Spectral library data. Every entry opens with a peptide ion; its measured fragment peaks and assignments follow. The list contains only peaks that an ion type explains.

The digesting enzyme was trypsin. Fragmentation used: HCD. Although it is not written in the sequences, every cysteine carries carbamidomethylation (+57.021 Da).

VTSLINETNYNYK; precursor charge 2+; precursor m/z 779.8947
171.08 69 internal TS-H2O
173.13 486 a2
183.11 280 b2-H2O
189.09 75 internal TS
201.12 447 b2
216.10 72 internal TN
228.13 176 internal IN
244.09 82 internal NE
270.15 713 b3-H2O
278.12 69 internal NY
284.16 179 internal TSL-H2O
288.16 142 b3
302.17 57 internal TSL
310.18 134 y2
341.22 75 internal LIN
373.25 156 a4
383.23 309 b4-H2O
401.24 150 b4
424.22 200 y3
587.28 162 y4
701.33 201 y5
802.37 266 y6
913.41 63 y7-H2O
914.40 84 y7-NH3
931.42 241 y7
1028.44 124 y8-NH3
1045.46 999 y8
1140.53 59 y9-H2O
1158.55 476 y9
1358.66 231 y11
How sure: 0.99

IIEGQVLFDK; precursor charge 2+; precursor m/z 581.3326
129.10 149 y1-H2O
130.09 73 y1-NH3
147.11 188 y1
185.17 34 internal VL-CO
186.09 56 internal GQ
199.18 999 a2
213.16 38 internal VL
215.14 68 internal IE-CO
227.18 282 b2
243.14 39 internal IE
244.13 29 y2-H2O
261.16 25 internal LF
262.14 112 y2
285.16 76 internal GQV
297.12 102 internal EGQ-H2O
315.13 133 internal EGQ
398.24 29 internal GQVL
409.21 198 y3
414.20 109 internal EGQV
428.22 35 internal IEGQ
522.29 244 y4
806.44 288 y7
917.48 119 y8-H2O
935.48 678 y8
1048.57 140 y9
How sure: 0.99

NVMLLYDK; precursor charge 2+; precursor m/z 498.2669
104.05 154 Imm-M
129.10 321 y1-H2O
130.09 177 y1-NH3
136.08 311 Imm-Y
147.11 339 y1
186.12 999 a2
214.12 215 b2
262.14 174 y2
358.22 129 internal MLL
392.18 81 internal LYD
425.20 265 y3
538.29 208 y4
651.37 168 y5
782.41 431 y6
How sure: 0.99

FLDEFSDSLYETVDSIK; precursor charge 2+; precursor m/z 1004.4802
201.12 68 internal SL
217.08 62 internal DE-CO
229.12 128 internal LD
233.16 999 a2
245.08 469 internal DE
249.12 52 internal EF-CO
261.16 486 b2
277.12 83 internal EF
347.23 130 y3
376.19 470 b3
392.15 328 internal DEF
462.26 307 y4
477.24 169 a4
487.22 66 b4-H2O
505.23 279 b4
561.33 178 y5
652.30 95 b5
662.38 267 y6
791.42 263 y7
954.48 526 y8
1067.55 196 y9
1154.60 290 y10
1269.61 305 y11
1338.65 94 y12-H2O
1339.63 131 y12-NH3
1356.66 791 y12
1503.74 396 y13
1615.75 70 y14-NH3
1632.75 108 y14
1747.79 243 y15
How sure: 0.99